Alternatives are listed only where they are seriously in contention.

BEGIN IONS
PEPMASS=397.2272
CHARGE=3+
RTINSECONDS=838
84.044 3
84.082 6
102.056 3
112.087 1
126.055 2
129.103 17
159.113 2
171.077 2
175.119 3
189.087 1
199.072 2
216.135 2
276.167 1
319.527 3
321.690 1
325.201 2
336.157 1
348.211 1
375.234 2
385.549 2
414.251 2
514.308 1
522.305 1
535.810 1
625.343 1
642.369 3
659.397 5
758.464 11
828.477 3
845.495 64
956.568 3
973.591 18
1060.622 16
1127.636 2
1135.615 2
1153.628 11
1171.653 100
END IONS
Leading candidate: ESKSVQRVTR
Confidence in the match: almost certain
Chemical formula: C48H88N18O17 | Theoretical neutral mass: 1188.6575 Da | Error: +1.9 ppm | Explained intensity: 51% | Bonds covered: 8 of 9 | Protein: Proliferation marker protein Ki-67 (MKI67, P46013) | Residues: 3215-3224 | Protein's organism: Homo sapiens | Observed mass: 1188.660 Da
Identified fragments:
* 84.04 = E-H2O immonium
* 84.08 = K-NH3 immonium
* 102.06 = a1
* 112.09 = R-NH3 immonium
* 175.12 = y1
* 189.09 = a2
* 199.07 = b2-H2O
* 216.14 = internal SK
* 276.17 = y2
* 321.69 = y5-NH3 2+
* 325.20 = y8 3+
* 375.23 = y3
* 414.25 = y7-H2O 2+
* 514.31 = y4-NH3
* 522.31 = y9-NH3 2+
* 642.37 = y5-NH3
* 659.40 = y5
* 758.46 = y6
* 828.48 = y7-NH3
* 845.50 = y7
* 956.57 = y8-NH3
* 973.59 = y8
* 1060.62 = y9

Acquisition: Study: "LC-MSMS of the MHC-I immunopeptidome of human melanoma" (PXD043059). Source species: Homo sapiens. Sample conditions: extract: MHC class I immunoprecipitated peptides. Prep note: protease digestion skipped. Instrument used: orbitrap.